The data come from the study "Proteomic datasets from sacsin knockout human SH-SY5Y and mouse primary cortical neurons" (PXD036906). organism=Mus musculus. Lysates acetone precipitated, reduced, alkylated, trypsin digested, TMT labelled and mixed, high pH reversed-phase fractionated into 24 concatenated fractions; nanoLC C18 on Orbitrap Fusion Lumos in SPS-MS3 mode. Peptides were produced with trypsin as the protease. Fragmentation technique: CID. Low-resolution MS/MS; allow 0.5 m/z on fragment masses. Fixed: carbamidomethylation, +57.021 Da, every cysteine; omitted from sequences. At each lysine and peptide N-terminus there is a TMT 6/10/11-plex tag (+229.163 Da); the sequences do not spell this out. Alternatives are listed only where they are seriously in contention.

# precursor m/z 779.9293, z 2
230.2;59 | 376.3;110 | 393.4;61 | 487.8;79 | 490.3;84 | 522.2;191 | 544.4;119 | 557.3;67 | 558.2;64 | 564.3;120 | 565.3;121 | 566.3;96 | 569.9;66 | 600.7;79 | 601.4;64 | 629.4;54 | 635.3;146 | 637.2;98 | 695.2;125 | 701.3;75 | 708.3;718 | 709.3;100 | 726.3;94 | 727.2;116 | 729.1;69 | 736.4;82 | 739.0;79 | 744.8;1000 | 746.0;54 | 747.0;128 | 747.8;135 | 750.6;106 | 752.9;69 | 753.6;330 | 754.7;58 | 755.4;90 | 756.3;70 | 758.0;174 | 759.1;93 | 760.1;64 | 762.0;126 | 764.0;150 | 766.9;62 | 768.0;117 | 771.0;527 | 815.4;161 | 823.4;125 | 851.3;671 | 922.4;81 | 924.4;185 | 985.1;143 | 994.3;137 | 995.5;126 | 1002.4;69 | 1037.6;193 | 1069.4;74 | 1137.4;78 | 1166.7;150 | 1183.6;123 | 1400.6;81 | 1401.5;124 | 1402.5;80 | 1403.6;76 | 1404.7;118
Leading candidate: YELTDAFNK
Estimated probability: 99%
PTMs: only the fixed ones | Elemental formula: C66[13C]8H113N13[15N]2O21 | Monoisotopic mass: 1557.8445 Da | Precursor mass error: -0.3 ppm | Matched intensity: 40% | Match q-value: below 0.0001 | Protein match: E3 ubiquitin-protein ligase UBR1 (Ubr1, O70481) | Protein's organism: Mus musculus | Precursor neutral mass: 1557.844 Da
Assigned peaks:
230.2;59 [none] | 376.3;110 [y1] | 393.4;61 [b1] | 487.8;79 [none] | 490.3;84 [y2] | 522.2;191 [b2] | 544.4;119 [none] | 557.3;67 [none] | 558.2;64 [none] | 564.3;120 [none] | 565.3;121 [none] | 566.3;96 [none] | 569.9;66 [none] | 600.7;79 [none] | 601.4;64 [none] | 629.4;54 [none] | 635.3;146 [b3] | 637.2;98 [y3] | 695.2;125 [none] | 701.3;75 [none] | 708.3;718 [y4] | 709.3;100 [y4 13C] | 726.3;94 [none] | 727.2;116 [none] | 729.1;69 [none] | 736.4;82 [b4] | 739.0;79 [none] | 744.8;1000 [none] | 746.0;54 [none] | 747.0;128 [none] | 747.8;135 [none] | 750.6;106 [none] | 752.9;69 [none] | 753.6;330 [none] | 754.7;58 [none] | 755.4;90 [none] | 756.3;70 [none] | 758.0;174 [none] | 759.1;93 [none] | 760.1;64 [none] | 762.0;126 [none] | 764.0;150 [none] | 766.9;62 [none] | 768.0;117 [none] | 771.0;527 [precursor-H2O^2] | 815.4;161 [none] | 823.4;125 [y5] | 851.3;671 [b5] | 922.4;81 [b6] | 924.4;185 [y6] | 985.1;143 [none] | 994.3;137 [none] | 995.5;126 [none] | 1002.4;69 [none] | 1037.6;193 [y7] | 1069.4;74 [b7] | 1137.4;78 [none] | 1166.7;150 [y8] | 1183.6;123 [b8] | 1400.6;81 [none] | 1401.5;124 [none] | 1402.5;80 [none] | 1403.6;76 [none] | 1404.7;118 [none]